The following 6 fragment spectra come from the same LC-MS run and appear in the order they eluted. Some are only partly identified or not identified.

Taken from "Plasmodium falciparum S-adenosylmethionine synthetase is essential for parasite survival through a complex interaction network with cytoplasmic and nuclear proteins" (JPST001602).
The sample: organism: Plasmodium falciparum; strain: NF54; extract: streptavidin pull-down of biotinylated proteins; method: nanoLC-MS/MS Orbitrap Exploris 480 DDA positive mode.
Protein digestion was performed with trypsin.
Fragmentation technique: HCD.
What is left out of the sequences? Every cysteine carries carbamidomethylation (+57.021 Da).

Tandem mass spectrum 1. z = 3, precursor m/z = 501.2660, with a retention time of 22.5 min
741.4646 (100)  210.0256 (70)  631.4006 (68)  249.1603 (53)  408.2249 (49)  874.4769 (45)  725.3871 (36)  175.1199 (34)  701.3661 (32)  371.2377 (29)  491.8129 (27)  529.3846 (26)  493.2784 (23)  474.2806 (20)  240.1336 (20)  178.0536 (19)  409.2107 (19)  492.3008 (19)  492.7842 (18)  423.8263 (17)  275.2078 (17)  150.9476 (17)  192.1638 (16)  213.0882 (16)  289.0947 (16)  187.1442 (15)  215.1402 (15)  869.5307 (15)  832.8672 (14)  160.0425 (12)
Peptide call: AGSCGSLQPDLIKR (probable)
PTMs: only the fixed ones; Molecular formula: C62H108N20O21S; Bonds covered: 5 of 13
Explained peaks:
y1+	175.1199
y6++	371.2377
y8++	491.8129
y4+	529.3846
y6+	741.4646
y7+	869.5307

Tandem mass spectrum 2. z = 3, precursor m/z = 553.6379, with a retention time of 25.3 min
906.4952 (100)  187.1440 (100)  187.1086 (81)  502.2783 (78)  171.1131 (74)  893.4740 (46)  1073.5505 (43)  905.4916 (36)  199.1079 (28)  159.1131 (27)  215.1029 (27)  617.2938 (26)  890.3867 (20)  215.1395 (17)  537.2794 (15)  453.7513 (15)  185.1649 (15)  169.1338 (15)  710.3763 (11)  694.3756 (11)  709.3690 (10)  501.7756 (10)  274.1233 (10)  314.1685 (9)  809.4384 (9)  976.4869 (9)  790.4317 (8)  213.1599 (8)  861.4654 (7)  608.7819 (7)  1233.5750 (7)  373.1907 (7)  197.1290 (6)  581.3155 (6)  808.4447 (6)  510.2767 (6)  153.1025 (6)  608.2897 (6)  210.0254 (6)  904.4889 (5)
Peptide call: SVTNPKDLELTNSIK (possible)
Explained peaks:
a2+	159.1131
b2+	187.1086
Likely co-fragmented peptide: DVVICPDASLEDAKK, charge 3, m/z 553.95; its peaks: b2+ 215.1029, b3+ 314.1685, y7+ 790.4317, y8+ 861.4654, y10+ 1073.5505, y11+ 1233.5750

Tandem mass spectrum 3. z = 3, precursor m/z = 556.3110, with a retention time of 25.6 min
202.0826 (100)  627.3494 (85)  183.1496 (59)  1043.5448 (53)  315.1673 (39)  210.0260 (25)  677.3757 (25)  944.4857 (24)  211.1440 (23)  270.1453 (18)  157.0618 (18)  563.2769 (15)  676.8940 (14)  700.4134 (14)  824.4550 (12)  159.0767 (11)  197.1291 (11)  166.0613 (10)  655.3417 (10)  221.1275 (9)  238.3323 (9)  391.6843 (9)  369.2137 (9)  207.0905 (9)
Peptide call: SNIVPIVEDARQPTK (probable)
PTMs: none; Molecular formula: C72H123N21O24; Bonds covered: 6 of 14
Explained peaks:
int PI-CO	183.1496
int VP	197.1291
b2+	202.0826
int PI	211.1440
b3+	315.1673
y11++	627.3494
y6+	700.4134
y8+	944.4857
y9+	1043.5448

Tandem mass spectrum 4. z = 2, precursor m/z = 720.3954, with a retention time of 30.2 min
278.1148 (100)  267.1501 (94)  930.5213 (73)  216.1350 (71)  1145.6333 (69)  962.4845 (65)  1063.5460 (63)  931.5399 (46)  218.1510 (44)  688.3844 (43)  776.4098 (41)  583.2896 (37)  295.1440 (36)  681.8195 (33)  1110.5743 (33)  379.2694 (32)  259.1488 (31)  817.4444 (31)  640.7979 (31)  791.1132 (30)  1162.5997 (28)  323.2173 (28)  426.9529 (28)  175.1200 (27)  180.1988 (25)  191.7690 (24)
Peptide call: FFSKLEVEELAK (probable)
PTMs: none; Molecular formula: C68H106N14O20; Bonds covered: 5 of 11
Explained peaks:
y2+	218.1510
a2+	267.1501
b2+	295.1440
y6+	688.3844
y7+	817.4444
y8+	930.5213
b8-H2O+	962.4845
y10+	1145.6333

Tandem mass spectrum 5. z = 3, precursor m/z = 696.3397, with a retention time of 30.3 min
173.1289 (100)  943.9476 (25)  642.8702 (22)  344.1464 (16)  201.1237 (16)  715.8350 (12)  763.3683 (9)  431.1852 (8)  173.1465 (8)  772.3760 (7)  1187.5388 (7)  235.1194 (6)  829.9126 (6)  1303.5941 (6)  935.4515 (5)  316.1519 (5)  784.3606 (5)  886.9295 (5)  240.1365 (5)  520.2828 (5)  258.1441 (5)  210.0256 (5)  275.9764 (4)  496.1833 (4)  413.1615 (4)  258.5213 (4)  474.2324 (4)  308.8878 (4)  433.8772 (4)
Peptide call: SIDDIIKDTEGHNEMLEK (probable)
PTMs: none; Molecular formula: C87H143N23O34S; Bonds covered: 7 of 17
Explained peaks:
a2+	173.1289
b2+	201.1237
y2-H2O+	258.1441
b3+	316.1519
int IDD	344.1464
y4+	520.2828
y12++	715.8350
y6+	763.3683
y13++	772.3760
b14++	784.3606
y16++	943.9476
y10+	1187.5388

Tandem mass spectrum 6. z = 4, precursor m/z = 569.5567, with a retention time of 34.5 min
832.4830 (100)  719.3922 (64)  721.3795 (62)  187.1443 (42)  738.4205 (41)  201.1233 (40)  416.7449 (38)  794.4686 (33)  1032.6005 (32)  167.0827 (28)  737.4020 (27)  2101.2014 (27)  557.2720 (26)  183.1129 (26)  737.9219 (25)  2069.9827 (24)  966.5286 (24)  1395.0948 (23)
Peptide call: IDDTNEIKNLSSILDKESLK (probable)
PTMs: none; Molecular formula: C97H167N25O37; Bonds covered: 7 of 19
Explained peaks:
a2+	201.1233
y7++	416.7449
y6+	719.3922
y19+++	721.3795
y13++	737.9219
y13++ isotope	738.4205
y14++	794.4686
y7+	832.4830
y17++	966.5286
y9+	1032.6005